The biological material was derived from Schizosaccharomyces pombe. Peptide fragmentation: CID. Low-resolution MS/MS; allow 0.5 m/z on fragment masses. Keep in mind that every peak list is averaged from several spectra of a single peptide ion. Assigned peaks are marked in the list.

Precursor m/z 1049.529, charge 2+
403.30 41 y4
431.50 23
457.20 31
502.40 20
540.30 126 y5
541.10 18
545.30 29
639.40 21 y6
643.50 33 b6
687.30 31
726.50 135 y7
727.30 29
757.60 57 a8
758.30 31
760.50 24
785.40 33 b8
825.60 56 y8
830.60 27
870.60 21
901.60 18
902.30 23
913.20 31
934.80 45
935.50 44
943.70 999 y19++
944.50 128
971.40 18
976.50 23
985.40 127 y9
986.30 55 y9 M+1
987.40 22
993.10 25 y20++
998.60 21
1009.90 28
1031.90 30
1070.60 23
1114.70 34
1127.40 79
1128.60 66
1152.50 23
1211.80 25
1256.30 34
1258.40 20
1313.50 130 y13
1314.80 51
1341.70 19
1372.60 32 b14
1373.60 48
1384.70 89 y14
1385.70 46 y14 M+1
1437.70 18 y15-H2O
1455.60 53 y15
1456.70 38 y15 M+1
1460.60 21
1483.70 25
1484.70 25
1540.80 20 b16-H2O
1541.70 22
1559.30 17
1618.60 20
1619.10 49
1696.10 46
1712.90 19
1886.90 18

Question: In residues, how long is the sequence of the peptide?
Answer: 21 residues.

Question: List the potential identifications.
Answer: IVPGLYAAGEAAC[+57.0215]VSVHGGNR
Certainty: 99%
Competing matches: none in contention

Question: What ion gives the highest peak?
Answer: mz=943.70; ion=y19++; description=the last 19 residues (PGLYAAGEAACVSVHGGNR), charge 2+

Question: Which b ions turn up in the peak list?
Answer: b6, b8 and b14.

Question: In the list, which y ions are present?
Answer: y4, y5, y6, y7, y8, y9, y13, y14, y15, y19 and y20.